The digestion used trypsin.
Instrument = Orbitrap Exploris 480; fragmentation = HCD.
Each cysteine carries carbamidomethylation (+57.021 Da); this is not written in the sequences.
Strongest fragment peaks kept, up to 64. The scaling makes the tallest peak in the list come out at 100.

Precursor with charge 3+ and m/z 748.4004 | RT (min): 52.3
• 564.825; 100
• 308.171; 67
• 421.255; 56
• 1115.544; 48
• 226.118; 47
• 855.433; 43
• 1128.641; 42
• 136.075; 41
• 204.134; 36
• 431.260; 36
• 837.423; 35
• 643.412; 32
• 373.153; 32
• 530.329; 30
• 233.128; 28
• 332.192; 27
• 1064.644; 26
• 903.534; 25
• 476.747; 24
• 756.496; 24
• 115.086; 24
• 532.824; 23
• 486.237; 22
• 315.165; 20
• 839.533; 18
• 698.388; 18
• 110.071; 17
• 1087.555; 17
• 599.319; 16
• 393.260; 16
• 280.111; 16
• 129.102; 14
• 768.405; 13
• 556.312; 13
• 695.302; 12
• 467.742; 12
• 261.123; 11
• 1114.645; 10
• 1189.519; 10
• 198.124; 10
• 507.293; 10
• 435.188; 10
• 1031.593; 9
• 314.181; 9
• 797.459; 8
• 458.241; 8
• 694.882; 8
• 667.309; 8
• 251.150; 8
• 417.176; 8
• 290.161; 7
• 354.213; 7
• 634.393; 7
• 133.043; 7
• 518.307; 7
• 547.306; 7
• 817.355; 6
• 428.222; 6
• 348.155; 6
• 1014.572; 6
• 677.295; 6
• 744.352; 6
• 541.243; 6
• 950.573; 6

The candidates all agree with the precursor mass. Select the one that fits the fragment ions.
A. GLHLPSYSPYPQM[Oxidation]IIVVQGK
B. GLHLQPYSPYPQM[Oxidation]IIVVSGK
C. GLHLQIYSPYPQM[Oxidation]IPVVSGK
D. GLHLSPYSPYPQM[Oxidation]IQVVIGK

Choose A, GLHLPSYSPYPQM[Oxidation]IIVVQGK. Counting the matched b and y ions gives 20 for A, 3 for B, 3 for C and 16 for D.

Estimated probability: 99%
Fragment matches: 564.825 [y10 2+], 308.171 [b3], 421.255 [b4], 1115.544 [b10], 226.118 [int(PQ)], 855.433 [b8], 1128.641 [y10], 136.075 [Imm-Y], 204.134 [y2], 431.260 [y4], 837.423 [b8-H2O], 643.412 [y6], 373.153 [int(PQM[Oxidation])], 530.329 [y5], 233.128 [int(PY-CO)], 332.192 [y3], 1064.644 [y10-CH4SO], 903.534 [y8], 476.747 [b9 2+], 756.496 [y7], 532.824 [y10-CH4SO 2+], 486.237 [int(PYPQ)], 315.165 [y3-NH3], 839.533 [y8-CH4SO], 698.388 [int(PQM[Oxidation]IIV)], 110.071 [Imm-H], 1087.555 [a10], 599.319 [int(PQM[Oxidation]II)], 393.260 [a4], 129.102 [y1-H2O], 768.405 [b7], 556.312 [y10-NH3 2+], 695.302 [int(PSYSPY)], 467.742 [b9-H2O 2+], 261.123 [int(PY)], 198.124 [int(PQ-CO)], 435.188 [int(PSYS)], 1031.593 [y9], 314.181 [y3-H2O], 694.882 [y12 2+], 251.150 [int(LH)], 290.161 [b3-H2O], 518.307 [b5], 428.222 [b8 2+], 348.155 [int(PSY)], 1014.572 [y9-NH3], 744.352 [b13 2+]